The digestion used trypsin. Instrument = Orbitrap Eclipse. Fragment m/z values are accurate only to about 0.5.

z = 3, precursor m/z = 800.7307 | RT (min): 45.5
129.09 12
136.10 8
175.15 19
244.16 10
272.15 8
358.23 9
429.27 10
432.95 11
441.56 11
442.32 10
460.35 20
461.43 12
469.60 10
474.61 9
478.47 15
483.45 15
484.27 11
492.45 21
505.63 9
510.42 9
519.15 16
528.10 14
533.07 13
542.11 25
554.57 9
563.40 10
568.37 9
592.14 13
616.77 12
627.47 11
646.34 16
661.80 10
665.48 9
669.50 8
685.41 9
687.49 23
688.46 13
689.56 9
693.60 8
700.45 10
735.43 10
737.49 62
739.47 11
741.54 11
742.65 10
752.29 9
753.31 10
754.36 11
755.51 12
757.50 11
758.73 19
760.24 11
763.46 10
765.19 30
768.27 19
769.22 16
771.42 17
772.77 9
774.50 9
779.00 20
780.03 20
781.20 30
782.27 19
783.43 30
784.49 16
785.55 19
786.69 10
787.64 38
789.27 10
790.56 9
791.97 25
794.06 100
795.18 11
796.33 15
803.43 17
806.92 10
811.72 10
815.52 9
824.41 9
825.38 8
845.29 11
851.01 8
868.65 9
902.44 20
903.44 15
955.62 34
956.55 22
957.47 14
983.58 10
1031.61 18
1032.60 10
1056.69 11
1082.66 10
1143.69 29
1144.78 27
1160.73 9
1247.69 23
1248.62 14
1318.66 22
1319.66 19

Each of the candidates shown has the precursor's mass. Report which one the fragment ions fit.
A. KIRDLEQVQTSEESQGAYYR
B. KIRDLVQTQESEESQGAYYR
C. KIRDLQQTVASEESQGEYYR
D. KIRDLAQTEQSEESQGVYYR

Answer: C, KIRDLQQTVASEESQGEYYR.

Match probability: 99%
Peaks accounted for: {"y1": 175.15, "y5": 687.49, "y6": 815.52, "y7": 902.44, "y8": 1031.61, "y9": 1160.73, "y10": 1247.69, "y11": 1318.66, "y13^2+": 760.24, "b8": 983.58, "b8^2+": 492.45, "b9": 1082.66, "b9^2+": 542.11, "b12^2+": 685.41, "b6-17": 737.49, "a8": 955.62, "imm. Y": 136.10, "y7 13C": 903.44, "y8 13C": 1032.60, "y10 13C": 1248.62, "y11 13C": 1319.66}